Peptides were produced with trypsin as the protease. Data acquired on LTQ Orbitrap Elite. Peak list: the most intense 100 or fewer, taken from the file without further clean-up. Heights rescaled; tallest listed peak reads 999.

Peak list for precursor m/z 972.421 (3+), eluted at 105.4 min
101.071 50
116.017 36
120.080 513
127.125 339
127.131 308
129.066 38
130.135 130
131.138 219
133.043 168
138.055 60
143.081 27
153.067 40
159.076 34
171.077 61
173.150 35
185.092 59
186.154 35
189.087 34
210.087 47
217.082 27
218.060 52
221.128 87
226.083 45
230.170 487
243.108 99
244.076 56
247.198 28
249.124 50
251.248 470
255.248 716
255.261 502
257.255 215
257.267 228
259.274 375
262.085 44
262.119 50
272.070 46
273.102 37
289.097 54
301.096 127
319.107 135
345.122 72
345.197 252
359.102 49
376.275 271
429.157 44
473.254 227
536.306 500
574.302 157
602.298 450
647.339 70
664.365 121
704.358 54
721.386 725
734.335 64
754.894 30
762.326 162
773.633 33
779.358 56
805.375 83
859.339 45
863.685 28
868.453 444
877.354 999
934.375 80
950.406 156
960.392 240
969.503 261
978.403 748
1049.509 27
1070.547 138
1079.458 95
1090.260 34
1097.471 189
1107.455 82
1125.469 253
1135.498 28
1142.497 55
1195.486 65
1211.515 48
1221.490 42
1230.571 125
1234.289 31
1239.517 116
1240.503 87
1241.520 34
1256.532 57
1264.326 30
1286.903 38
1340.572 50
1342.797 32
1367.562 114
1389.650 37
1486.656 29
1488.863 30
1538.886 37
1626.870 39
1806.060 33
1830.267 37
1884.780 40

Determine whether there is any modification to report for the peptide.
Yes, this peptide has a TMT 6/10/11-plex tag on the N-terminus, carbamidomethylation on C4, carbamidomethylation on C10, carbamidomethylation on C13, carbamidomethylation on C19 and a TMT 6/10/11-plex tag on K20.

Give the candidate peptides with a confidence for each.
* (+229.16)-DQEC(+57.02)DTFNQC(+57.02)GTC(+57.02)TTFGQC(+57.02)K(+229.16) | firm

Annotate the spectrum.
y(1)+	376.28
y(2)+	536.31
y(3)+	664.37
y(4)+	721.39
y(5)+	868.45
y(6)+	969.50
y(7)+	1070.55
y(8)+	1230.57
b(1)+	345.20
b(2)+	473.25
b(3)+	602.30
b(4)+	762.33
b(5)+	877.35
b(6)+	978.40
b(7)+	1125.47
b(8)+	1239.52
b(9)+	1367.56
y(3)-NH3+	647.34
y(4)-NH3+	704.36
b(5)-H2O+	859.34
b(6)-H2O+	960.39
b(7)-H2O+	1107.46
a(3)+	574.30
a(4)+	734.34
a(6)+	950.41
a(7)+	1097.47
a(8)+	1211.52
internal GT	159.08
internal DT-CO	189.09
internal DT	217.08
internal C(+57.02)G	218.06
internal TF-CO	221.13
internal NQ	243.11
internal TC(+57.02)-H2O	244.08
internal TF	249.12
internal TC(+57.02)	262.09
internal FN	262.12
internal QC(+57.02)	289.10
internal C(+57.02)GT-H2O	301.10
internal C(+57.02)GT	319.11
immonium Q	101.07
immonium F	120.08
immonium C(cam)	133.04
whole tag	230.17
reporter ion	127.13
reporter ion	127.13
reporter ion	130.14
reporter ion	131.14

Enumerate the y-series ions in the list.
y1, y2, y3, y4, y5, y6, y7 and y8.

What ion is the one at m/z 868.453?
The peak at m/z 868.453 is assigned to y(5)+, which represents the last 5 residues (FGQCK), charge 1+.

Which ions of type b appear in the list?
b1, b2, b3, b4, b5, b6, b7, b8 and b9.